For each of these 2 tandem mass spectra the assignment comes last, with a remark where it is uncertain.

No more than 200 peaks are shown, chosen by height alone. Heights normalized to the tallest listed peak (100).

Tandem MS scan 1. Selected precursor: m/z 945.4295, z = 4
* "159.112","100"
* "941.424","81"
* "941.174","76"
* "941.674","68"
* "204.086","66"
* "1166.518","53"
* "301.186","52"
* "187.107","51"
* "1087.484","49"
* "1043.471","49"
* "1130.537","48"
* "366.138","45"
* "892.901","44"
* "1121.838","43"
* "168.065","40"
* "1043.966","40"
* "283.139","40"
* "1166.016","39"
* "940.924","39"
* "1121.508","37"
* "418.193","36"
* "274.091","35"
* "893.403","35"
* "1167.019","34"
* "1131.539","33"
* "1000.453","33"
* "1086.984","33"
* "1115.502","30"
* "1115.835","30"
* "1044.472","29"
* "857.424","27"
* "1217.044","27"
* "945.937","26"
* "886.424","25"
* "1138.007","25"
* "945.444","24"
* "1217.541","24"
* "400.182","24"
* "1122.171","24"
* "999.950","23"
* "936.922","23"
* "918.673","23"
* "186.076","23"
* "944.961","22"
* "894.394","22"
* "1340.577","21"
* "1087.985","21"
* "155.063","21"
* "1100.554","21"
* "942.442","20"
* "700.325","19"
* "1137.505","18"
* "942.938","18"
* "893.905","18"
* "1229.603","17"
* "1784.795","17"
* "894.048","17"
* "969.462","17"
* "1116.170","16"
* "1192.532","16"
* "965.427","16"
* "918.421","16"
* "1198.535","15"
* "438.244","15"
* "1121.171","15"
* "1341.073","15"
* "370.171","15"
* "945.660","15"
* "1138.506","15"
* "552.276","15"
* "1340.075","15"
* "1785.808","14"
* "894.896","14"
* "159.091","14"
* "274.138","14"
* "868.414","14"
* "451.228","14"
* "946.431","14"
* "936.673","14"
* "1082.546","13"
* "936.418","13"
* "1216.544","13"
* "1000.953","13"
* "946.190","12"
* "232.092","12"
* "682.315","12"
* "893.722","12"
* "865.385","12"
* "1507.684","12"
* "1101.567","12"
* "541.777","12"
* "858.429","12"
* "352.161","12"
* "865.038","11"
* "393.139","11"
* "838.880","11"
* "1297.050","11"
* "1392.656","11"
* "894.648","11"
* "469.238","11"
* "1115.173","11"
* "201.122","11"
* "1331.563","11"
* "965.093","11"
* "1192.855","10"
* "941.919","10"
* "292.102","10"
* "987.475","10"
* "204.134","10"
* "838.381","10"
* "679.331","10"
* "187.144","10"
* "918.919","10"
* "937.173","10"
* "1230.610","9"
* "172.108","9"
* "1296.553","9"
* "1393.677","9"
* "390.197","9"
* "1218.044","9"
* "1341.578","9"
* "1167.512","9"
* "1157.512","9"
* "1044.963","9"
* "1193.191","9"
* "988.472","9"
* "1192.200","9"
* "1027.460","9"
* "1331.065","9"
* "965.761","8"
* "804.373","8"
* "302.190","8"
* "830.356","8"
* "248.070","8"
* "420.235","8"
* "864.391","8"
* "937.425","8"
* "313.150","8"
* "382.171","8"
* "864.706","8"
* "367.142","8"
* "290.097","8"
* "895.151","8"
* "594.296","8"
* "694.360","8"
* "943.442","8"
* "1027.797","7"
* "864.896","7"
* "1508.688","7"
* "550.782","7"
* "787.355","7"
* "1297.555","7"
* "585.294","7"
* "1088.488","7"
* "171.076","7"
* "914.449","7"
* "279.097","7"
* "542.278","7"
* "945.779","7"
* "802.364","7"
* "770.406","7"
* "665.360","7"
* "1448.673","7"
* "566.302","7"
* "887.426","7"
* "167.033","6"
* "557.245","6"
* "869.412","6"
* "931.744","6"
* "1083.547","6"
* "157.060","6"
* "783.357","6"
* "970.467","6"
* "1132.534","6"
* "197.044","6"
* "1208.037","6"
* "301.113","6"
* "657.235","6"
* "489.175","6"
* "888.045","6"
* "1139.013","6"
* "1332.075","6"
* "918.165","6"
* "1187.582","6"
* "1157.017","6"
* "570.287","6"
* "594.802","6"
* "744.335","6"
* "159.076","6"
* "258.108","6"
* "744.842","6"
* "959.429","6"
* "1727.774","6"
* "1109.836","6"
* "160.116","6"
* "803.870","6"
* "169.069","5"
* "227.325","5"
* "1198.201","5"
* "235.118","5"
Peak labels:
  159.08 internal TG
  159.09 Imm-W
  159.11 a2
  160.12 a2 isotope
  187.11 b2
  201.12 internal VT
  204.13 y2
  232.09 internal SGS
  235.12 internal HP
  248.07 internal SC(+57.02)
  274.14 b3
  279.10 internal YN(+0.98)
  283.14 internal PGQ
  290.10 internal SSD
  301.19 y3
  302.19 y3 isotope
  313.15 b4-H2O
  370.17 internal SPGQ
  390.20 a5
  393.14 internal GGYN(+0.98)
  400.18 b5-H2O
  418.19 b5
  420.24 y4-H2O
  438.24 y4
  469.24 internal PGQSV
  557.25 internal YQQH
  566.30 y5
  570.29 internal PGQSVT
  682.32 b8-H2O
  694.36 y6
  700.33 b8
  787.36 b9
  857.42 y7
  858.43 a10
  864.39 y14++
  864.71 y23+++
  864.90 y14++ isotope
  865.04 y23+++ isotope
  868.41 b10-H2O
  869.41 b10-H2O isotope
  886.42 b10
  887.43 b10 isotope
  892.90 y15++
  893.40 y15++ isotope
  893.72 y24+++
  893.91 y15++ 2nd isotope
  894.05 y24+++ isotope
  940.92 prec-H2O++++
  941.17 prec-NH3++++
  941.42 prec-NH3++++ isotope
  941.67 prec-NH3++++ 2nd isotope
  941.92 prec-NH3++++ 3rd isotope
  942.44 y16++
  942.94 y16++ isotope
  943.44 y16++ 2nd isotope
  965.09 y26+++
  965.43 y26+++ isotope
  965.76 y26+++ 2nd isotope
  969.46 b11-H2O
  970.47 b11-H2O isotope
  987.48 b11
  988.47 b11 isotope
  999.95 y17++
  1000.45 y17++ isotope
  1000.95 y17++ 2nd isotope
  1043.47 y18++
  1043.97 y18++ isotope
  1044.47 y18++ 2nd isotope
  1082.55 b12-H2O
  1083.55 b12-H2O isotope
  1086.98 y19++
  1087.48 y19++ isotope
  1087.99 y19++ 2nd isotope
  1088.49 y19++ 3rd isotope
  1100.55 b12
  1101.57 b12 isotope
  1121.17 y31+++
  1121.51 y31+++ isotope
  1121.84 y31+++ 2nd isotope
  1122.17 y31+++ 3rd isotope
  1130.54 y9
  1131.54 y9 isotope
  1132.53 y9 2nd isotope
  1137.51 y20++
  1138.01 y20++ isotope
  1138.51 y20++ 2nd isotope
  1139.01 y20++ 3rd isotope
  1157.02 y21-H2O++
  1157.51 y21-H2O++ isotope
  1166.02 y21++
  1166.52 y21++ isotope
  1167.02 y21++ 2nd isotope
  1167.51 y21++ 3rd isotope
  1187.58 b13
  1198.20 y34+++
  1198.54 y34+++ isotope
  1208.04 y22-NH3++
  1216.54 y22++
  1217.04 y22++ isotope
  1217.54 y22++ 2nd isotope
  1218.04 y22++ 3rd isotope
  1229.60 y10
  1230.61 y10 isotope
  1296.55 y23++
  1297.05 y23++ isotope
  1297.56 y23++ 2nd isotope
  1331.07 y24-H2O++
  1331.56 y24-H2O++ isotope
  1332.08 y24-H2O++ 2nd isotope
  1340.08 y24++
  1340.58 y24++ isotope
  1341.07 y24++ 2nd isotope
  1341.58 y24++ 3rd isotope
  1392.66 y11
  1448.67 b15
  1507.68 y12
  1508.69 y12 isotope
  1727.77 y14
  1784.80 y15
  1785.81 y15 isotope
Proposed peptide: SVSGSPGQSVTISC(+57.02)TGTSSDVGGYN(+0.98)YVSWYQQHPGK - highly likely
Modified residues: carbamidomethylation on C14 and deamidation on N25
Monoisotopic mass: 3777.6853 Da

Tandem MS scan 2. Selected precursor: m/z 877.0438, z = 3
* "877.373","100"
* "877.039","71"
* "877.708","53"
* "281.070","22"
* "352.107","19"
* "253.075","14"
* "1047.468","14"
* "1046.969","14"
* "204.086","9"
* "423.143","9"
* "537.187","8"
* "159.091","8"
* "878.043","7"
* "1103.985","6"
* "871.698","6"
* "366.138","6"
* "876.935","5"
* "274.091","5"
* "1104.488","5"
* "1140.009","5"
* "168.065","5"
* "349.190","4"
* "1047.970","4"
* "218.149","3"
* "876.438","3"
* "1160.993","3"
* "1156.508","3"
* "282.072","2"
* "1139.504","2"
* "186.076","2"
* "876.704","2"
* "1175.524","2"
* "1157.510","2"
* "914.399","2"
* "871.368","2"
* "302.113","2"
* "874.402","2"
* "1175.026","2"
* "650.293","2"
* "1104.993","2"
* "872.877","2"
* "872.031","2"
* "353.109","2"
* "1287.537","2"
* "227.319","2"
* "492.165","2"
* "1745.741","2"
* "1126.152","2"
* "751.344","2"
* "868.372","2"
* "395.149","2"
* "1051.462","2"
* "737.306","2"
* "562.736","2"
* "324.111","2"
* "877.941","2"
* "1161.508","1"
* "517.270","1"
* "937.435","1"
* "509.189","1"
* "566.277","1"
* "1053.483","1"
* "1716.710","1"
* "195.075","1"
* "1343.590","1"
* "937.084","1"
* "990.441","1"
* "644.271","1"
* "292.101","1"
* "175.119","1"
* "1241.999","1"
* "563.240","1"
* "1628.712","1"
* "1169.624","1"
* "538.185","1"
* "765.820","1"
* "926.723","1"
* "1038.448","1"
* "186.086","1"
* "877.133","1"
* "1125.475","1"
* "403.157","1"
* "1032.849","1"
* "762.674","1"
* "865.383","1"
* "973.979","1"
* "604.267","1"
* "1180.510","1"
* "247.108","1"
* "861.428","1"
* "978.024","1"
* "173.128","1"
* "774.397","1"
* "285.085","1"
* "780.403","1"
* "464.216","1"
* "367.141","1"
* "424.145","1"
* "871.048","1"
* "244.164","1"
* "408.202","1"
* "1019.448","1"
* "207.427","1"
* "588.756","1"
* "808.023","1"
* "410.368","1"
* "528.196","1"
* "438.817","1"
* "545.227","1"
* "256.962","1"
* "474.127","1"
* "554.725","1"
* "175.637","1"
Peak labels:
  159.09 Imm-W
  186.09 internal AN
  218.15 y2
  253.08 a2
  281.07 b2
  282.07 b2 isotope
  302.11 internal WD
  324.11 a3
  349.19 y3
  352.11 b3
  353.11 b3 isotope
  395.15 a4
  403.16 b8++
  423.14 b4
  424.15 b4 isotope
  464.22 y4
  509.19 a5
  537.19 b5
  538.19 b5 isotope
  562.74 b10++
  563.24 b10++ isotope
  644.27 b11++
  650.29 y5
  737.31 b12++
  751.34 y6
  765.82 b13++
  871.05 prec-H2O+++
  871.37 prec-NH3+++
  871.70 prec-NH3+++ isotope
  872.03 prec-NH3+++ 2nd isotope
  877.04 prec+++
  877.37 prec+++ isotope
  877.71 prec+++ 2nd isotope
  878.04 prec+++ 3rd isotope
  914.40 y7
  1038.45 y17-NH3++
  1046.97 y17++
  1047.47 y17++ isotope
  1047.97 y17++ 2nd isotope
  1103.99 y18++
  1104.49 y18++ isotope
  1104.99 y18++ 2nd isotope
  1139.50 y19++
  1140.01 y19++ isotope
  1156.51 y10
  1157.51 y10 isotope
  1175.03 y20++
  1175.52 y20++ isotope
  1242.00 b21++
  1287.54 b11
Proposed peptide: C(+39.99)HAANPNGRYYWGGQYTWDMAK - more likely than not

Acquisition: Sample conditions: material: plasma. The protease used was trypsin. The fragments were produced by HCD.